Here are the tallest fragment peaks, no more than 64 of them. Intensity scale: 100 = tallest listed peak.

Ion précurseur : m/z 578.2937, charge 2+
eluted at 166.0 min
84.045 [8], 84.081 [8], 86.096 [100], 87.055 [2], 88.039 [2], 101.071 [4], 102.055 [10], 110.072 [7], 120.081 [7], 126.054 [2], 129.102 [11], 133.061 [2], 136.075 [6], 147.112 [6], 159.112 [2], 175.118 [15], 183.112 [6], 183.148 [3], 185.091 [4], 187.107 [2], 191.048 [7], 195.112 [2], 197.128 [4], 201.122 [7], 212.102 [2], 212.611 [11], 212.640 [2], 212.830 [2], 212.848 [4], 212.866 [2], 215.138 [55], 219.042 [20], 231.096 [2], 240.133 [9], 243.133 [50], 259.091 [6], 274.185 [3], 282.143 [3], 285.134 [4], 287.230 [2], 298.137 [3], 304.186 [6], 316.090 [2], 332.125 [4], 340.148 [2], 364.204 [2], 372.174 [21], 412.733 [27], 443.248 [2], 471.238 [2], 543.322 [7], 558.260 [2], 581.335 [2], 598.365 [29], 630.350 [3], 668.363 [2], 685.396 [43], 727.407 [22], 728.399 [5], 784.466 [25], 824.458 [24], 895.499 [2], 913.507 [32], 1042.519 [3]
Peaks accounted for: y1 +R 175.118, y5 543.322, y6 +S 630.350, y7 +P 727.407, y7++ 364.204, y8 +P 824.458, y8++ 412.733, b2 +GC[+58.0055] 219.042, b3 +L 332.125, a2 191.048, int. PPS 282.143, imm L/I 86.096
What it could be:
1. GC[+58.0055]LPPSPALSR - firm, 99%
Mods: carboxymethylation on C2
Formula: C49H82N14O16S
Matched intensity: 34%
Backbone bonds with an ion: 6 of 10
Protein match: Synaptopodin (SYNPO, A0A8I3X673)
Residues whose order the peaks leave open: G1-C2, P7-S10

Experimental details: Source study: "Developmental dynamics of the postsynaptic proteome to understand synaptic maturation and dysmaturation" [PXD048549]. Species listed for the study: Callithrix jacchus and Mus musculus. The sample: health: normal; time: adult; extract: postsynaptic density fraction. The proteins underwent trypsin digestion. The instrument was Q Exactive HF-X, and the fragmentation method was HCD.